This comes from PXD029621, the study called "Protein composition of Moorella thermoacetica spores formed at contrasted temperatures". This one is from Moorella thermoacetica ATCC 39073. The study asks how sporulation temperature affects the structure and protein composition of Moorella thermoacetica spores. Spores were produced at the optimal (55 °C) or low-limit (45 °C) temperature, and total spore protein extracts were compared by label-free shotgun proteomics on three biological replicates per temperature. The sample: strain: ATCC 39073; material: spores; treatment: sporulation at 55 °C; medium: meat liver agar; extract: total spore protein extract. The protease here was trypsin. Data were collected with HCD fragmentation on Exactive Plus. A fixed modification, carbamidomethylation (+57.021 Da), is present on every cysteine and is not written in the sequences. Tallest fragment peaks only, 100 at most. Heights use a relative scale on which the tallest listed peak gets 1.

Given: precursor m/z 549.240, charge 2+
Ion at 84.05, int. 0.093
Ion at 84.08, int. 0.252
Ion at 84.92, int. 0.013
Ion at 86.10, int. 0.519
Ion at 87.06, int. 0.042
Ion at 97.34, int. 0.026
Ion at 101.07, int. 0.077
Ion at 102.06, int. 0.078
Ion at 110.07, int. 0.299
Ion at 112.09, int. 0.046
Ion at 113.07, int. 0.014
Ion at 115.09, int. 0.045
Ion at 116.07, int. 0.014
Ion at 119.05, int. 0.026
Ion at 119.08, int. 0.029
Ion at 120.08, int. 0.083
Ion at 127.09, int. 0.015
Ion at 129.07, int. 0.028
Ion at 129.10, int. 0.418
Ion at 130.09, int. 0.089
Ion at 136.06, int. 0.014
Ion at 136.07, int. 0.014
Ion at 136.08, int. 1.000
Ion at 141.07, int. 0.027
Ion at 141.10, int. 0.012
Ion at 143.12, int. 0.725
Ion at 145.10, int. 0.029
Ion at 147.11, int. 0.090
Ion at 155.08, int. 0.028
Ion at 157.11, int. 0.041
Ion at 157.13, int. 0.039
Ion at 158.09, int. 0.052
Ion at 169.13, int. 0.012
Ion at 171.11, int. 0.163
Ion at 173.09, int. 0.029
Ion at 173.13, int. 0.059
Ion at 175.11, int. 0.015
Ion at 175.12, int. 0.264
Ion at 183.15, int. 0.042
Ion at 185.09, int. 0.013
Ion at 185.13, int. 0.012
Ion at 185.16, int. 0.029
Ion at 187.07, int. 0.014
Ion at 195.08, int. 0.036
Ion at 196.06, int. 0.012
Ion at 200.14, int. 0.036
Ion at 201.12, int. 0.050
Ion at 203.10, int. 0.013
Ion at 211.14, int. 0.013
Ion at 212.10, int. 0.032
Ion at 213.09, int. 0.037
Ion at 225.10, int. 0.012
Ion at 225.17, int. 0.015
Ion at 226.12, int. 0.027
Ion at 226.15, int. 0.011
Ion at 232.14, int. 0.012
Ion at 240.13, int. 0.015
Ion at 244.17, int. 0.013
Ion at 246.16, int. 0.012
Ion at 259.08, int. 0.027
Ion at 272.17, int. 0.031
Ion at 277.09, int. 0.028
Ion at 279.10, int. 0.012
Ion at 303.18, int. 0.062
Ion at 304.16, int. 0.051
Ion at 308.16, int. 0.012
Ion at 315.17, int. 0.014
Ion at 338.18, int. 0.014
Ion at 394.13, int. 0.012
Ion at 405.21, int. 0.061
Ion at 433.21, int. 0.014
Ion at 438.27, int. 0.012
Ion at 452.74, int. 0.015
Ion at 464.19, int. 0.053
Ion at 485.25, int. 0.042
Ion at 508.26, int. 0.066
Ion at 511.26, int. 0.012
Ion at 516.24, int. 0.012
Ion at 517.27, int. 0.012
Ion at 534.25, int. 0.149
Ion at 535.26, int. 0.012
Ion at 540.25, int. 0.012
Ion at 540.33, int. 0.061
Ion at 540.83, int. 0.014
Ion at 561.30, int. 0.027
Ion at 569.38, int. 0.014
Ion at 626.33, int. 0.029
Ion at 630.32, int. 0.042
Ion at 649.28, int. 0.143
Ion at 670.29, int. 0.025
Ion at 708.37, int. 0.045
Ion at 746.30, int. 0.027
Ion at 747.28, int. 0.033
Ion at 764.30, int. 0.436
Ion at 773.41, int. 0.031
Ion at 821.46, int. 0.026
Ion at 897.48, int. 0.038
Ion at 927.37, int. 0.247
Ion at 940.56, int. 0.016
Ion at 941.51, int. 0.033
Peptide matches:
* GIYDDETER	0.99
PTMs: none
Calculated monoisotopic mass: 1096.4673 Da
Share of listed intensity explained: 58%
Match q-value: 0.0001
Precursor neutral mass: 1096.465 Da
Residues the ladder does not order: G1-I2
Fragment assignments: 84.05 (E-H2O immonium); 86.10 (L/I immonium); 102.06 (E immonium); 112.09 (R-NH3 immonium); 136.08 (Y immonium); 143.12 (a2); 157.11 (y1-H2O); 158.09 (y1-NH3); 171.11 (b2); 175.12 (y1); 279.10 (int(YD)); 304.16 (y2); 394.13 (int(YDD)); 405.21 (y3); 464.19 (y7++); 516.24 (y4-H2O); 534.25 (y4); 649.28 (y5); 746.30 (y6-H2O); 747.28 (y6-NH3); 764.30 (y6); 927.37 (y7)